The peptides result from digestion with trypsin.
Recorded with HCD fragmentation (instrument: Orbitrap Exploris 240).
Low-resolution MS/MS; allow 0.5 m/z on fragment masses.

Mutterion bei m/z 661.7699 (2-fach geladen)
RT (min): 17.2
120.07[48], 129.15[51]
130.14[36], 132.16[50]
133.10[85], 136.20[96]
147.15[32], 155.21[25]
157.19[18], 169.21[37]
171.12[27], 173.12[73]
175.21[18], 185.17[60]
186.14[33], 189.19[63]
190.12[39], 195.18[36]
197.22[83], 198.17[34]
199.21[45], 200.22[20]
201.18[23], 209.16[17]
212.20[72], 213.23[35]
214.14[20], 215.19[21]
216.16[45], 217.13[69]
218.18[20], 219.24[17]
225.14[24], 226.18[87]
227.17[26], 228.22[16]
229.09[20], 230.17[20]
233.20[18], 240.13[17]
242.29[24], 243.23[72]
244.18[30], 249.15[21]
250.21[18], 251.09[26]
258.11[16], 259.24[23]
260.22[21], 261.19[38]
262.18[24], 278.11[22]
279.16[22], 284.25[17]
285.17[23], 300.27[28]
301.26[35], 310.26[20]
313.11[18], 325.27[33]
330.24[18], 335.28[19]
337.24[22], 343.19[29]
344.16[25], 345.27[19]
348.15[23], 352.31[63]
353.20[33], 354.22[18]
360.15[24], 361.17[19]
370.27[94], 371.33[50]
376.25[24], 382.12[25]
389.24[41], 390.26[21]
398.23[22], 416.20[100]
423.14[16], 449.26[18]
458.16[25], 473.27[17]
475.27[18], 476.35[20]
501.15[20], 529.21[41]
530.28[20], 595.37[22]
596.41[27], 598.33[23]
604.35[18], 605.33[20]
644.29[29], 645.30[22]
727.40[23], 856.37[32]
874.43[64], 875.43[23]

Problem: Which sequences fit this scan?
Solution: DYHLDTEMQGN - near certain, 99%

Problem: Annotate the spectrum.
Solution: 133.10 [y_1 +N] | 190.12 [y_2 +G] | 449.26 [y_4 +MQ] | 279.16 [b_2 +DY] | 416.20 [b_3 +H] | 529.21 [b_4 +L] | 644.29 [b_5 +D] | 874.43 [b_7 +TE] | 398.23 [b_3-H2O] | 856.37 [b_7-H2O] | 251.09 [a_2] | 136.20 [immonium Y] | 875.43 [b_7 isotope]

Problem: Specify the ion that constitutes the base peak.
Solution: For m/z 416.20, the assignment is b_3: the first 3 residues (DYH), charge 1+.

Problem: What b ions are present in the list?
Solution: b2, b3, b4, b5 and b7.

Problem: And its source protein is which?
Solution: Endoplasmic reticulum transmembrane protein (551768, A0A7M7LLY4), residues 81 to 91.